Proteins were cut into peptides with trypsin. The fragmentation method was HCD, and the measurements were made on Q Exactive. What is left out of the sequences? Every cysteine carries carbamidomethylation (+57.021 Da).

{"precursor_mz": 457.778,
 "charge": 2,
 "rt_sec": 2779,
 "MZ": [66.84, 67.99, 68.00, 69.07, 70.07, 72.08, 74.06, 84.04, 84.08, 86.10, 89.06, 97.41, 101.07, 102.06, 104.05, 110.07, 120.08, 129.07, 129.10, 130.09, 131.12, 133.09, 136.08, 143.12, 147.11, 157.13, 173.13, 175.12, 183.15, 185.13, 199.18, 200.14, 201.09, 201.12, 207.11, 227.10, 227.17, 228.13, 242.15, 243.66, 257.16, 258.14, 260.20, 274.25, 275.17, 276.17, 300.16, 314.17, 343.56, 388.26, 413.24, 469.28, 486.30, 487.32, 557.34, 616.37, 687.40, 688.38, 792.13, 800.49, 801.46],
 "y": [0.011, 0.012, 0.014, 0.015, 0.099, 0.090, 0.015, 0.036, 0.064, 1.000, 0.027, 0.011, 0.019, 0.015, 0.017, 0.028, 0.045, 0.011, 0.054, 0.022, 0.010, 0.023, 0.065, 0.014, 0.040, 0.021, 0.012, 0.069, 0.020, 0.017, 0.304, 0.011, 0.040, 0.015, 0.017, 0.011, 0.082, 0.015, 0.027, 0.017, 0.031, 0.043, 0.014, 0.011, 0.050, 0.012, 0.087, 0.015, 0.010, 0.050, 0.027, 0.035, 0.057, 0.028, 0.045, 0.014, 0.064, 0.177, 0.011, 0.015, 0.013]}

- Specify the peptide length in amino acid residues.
  Residue count: 8.

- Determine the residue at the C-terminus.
  R (arginine).

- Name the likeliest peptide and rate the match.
  #1 IIMAPLTR [very high]

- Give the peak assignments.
    70.07 immonium P
  74.06 immonium T
  86.10 immonium L/I
  104.05 immonium M
  175.12 y1+
  199.18 a2+
  227.17 b2+
  243.66 y4++
  276.17 y2+
  469.28 y4-NH3+
  486.30 y4+
  557.34 y5+
  688.38 y6+
  801.46 y7+

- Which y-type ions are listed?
  y1, y2, y4, y5, y6 and y7.